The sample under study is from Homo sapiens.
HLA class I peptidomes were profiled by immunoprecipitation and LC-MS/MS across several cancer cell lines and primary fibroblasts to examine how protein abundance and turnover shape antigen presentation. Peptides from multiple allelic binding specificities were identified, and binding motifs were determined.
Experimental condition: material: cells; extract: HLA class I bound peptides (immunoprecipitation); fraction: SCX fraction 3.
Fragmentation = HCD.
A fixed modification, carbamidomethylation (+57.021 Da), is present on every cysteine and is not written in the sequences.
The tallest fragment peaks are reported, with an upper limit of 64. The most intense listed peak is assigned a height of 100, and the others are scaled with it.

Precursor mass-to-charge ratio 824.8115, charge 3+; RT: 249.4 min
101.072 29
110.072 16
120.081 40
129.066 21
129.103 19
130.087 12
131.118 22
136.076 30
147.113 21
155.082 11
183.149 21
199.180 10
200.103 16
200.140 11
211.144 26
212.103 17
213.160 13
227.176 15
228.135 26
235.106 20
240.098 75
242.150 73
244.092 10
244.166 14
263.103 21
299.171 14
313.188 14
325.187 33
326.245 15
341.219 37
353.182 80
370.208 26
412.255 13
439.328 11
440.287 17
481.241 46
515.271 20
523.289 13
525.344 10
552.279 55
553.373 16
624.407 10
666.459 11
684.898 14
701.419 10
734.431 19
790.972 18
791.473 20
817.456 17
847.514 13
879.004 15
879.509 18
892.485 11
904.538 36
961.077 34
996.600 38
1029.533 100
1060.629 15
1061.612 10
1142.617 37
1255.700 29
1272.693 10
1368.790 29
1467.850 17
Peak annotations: 147.11 [y1]; 817.46 [y7]; 1029.53 [y9]; 515.27 [y9(2+)]; 1142.62 [y10]; 1255.70 [y11]; 1368.79 [y12]; 684.90 [y12(2+)]; 1467.85 [y13]; 734.43 [y13(2+)]; 790.97 [y14(2+)]; 847.51 [y15(2+)]; 904.54 [y16(2+)]; 961.08 [y17(2+)]; 996.60 [y18(2+)]; 1060.63 [y19(2+)]; 240.10 [b2]; 353.18 [b3]; 481.24 [b4]; 552.28 [b5]; 892.49 [b8]; 129.10 [y1-H2O]; 130.09 [y1-NH3]; 212.10 [a2]; 325.19 [a3]; 183.15 [internal-LP-CO]; 199.18 [internal-LL-CO]; 200.10 [internal-QA]; 200.14 [internal-LN-CO]; 211.14 [internal-LP]; 213.16 [internal-LV]; 227.18 [internal-LL]; 228.14 [internal-LN]; 242.15 [internal-QL]; 299.17 [internal-ALN]; 313.19 [internal-LQA]; 326.25 [internal-LLV]; 341.22 [internal-LNL]; 370.21 [internal-QLQ]; 412.26 [internal-ALNL]; 439.33 [internal-LLVI]; 440.29 [internal-NLLV]; 101.07 [imm. Q]; 791.47 [y14(2+) iso1]
What it could be:
- [Gln->pyro-Glu]-QQLQALNLLVILLPDANRDTLK (near certain)
Formula: C111H190N30O33
Monoisotopic mass: 2471.4112 Da
Precursor error: +0.6 ppm
Intensity explained: 79%
Protein: Rho GTPase-activating protein 18 (ARHGAP18, Q8N392)
Protein positions: 434-455
Protein's organism: Homo sapiens
Residues the ladder does not order: Q1-Q2, P14-D15, A16-L21